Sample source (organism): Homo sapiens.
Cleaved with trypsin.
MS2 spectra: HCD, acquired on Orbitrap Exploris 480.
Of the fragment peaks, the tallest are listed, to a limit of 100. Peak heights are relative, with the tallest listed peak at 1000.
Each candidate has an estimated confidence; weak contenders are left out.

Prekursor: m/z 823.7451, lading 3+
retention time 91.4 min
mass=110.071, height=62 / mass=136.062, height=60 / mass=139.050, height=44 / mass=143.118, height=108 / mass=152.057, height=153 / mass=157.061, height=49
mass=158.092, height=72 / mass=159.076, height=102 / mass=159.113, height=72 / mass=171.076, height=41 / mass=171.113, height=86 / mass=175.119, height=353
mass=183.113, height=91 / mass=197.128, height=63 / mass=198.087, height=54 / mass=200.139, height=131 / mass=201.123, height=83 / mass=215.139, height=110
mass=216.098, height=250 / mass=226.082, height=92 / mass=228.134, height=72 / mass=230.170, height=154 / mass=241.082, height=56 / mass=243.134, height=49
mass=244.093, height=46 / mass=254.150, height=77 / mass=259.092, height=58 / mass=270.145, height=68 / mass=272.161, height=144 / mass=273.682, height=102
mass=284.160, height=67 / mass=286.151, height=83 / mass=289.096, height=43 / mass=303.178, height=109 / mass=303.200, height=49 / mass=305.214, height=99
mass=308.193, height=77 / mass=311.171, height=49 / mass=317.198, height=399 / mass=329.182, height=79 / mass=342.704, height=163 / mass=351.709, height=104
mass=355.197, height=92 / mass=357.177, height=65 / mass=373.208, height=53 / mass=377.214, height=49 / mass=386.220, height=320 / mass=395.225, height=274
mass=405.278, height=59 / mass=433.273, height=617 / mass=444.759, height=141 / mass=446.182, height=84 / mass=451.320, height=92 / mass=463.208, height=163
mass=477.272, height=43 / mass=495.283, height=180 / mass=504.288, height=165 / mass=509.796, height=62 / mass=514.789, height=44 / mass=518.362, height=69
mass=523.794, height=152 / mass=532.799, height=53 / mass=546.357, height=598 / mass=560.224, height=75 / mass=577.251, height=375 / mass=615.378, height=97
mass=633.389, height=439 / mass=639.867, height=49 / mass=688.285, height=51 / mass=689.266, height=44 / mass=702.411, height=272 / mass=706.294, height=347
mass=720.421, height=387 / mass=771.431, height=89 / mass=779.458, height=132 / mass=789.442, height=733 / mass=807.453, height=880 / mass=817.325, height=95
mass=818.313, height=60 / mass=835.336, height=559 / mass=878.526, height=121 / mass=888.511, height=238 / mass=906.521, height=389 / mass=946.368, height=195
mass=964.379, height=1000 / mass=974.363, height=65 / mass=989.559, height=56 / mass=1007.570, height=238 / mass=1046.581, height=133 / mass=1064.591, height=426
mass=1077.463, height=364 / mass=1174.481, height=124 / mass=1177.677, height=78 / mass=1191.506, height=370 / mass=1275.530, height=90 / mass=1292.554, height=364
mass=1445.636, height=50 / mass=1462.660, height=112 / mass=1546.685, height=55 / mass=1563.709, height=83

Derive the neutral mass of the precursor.
2468.213 Da, calculated as (m/z − 1.00728) × 3.

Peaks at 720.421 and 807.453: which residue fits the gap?
Peak-to-peak difference 87.032; matches serine (S), residue mass 87.032.

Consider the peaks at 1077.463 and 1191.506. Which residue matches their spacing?
gap=114.043; residue=asparagine (N); residue mass=114.043

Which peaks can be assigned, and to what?
| m/z | ion |
|---|---|
| 964.379 | y7+ |
| 807.453 | b5+ |
| 789.442 | b5-H2O+ |
| 433.273 | b1+ |
| 546.357 | b2+ |
| 835.336 | y6+ |
| 633.389 | b3+ |
| 1064.591 | b8+ |
| 906.521 | b6+ |
| 720.421 | b4+ |
| 577.251 | y4+ |
| 1191.506 | y9+ |
| 1077.463 | y8+ |
| 1292.554 | y10+ |
| 175.119 | y1+ |
| 706.294 | y5+ |
| 702.411 | b4-H2O+ |
| 216.098 | internal TN |
| 888.511 | b6-H2O+ |
| 1007.570 | b7+ |
| 946.368 | y7-H2O+ |
| 463.208 | y3+ |
| 272.161 | internal TGL |
| 1046.581 | b8-H2O+ |
| 779.458 | a5+ |
| 200.139 | internal NI-CO |
| 1174.481 | y9-NH3+ |
| 878.526 | a6+ |
| 1462.660 | y12+ |
| 215.139 | internal LT |
| 303.178 | y2+ |
| 143.118 | internal GL-CO |
| 159.076 | internal TG |
| 305.214 | tag ion |
| 615.378 | b3-H2O+ |
| 817.325 | y6-H2O+ |
| 226.082 | internal EN-H2O |
| 183.113 | internal LS-H2O |
| 1275.530 | y10-NH3+ |
| 171.113 | internal GL |
| 446.182 | y3-NH3+ |
| 286.151 | y2-NH3+ |
| 1563.709 | y13+ |
| 201.123 | internal LS |
| 329.182 | internal LTN |
| 1177.677 | b9+ |
| 254.150 | internal TGL-H2O |
| 560.224 | y4-NH3+ |
| 228.134 | internal NI |
| 158.092 | y1-NH3+ |
| 518.362 | a2+ |
| 357.177 | internal NIE |
| 197.128 | internal LT-H2O |
| 818.313 | y6-NH3+ |
| 405.278 | a1+ |
| 259.092 | internal EE |
| 241.082 | internal EE-H2O |
| 989.559 | b7-H2O+ |
| 1546.685 | y13-NH3+ |
| 198.087 | internal TN-H2O |
| 373.208 | internal TGLT |
| 688.285 | y5-H2O+ |
| 1445.636 | y12-NH3+ |
| 243.134 | internal IE |
| 311.171 | internal LTN-H2O |
| 244.093 | internal EN |
| 689.266 | y5-NH3+ |
| 289.096 | internal C[Carbamidomethyl]Q |

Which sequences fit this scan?
[TMTpro]-QLSSSVTGLTNIEEENC[Carbamidomethyl]QR
Estimated confidence: almost certain

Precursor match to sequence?
Since the calculated m/z is 823.7452, the error works out to -0.1 ppm.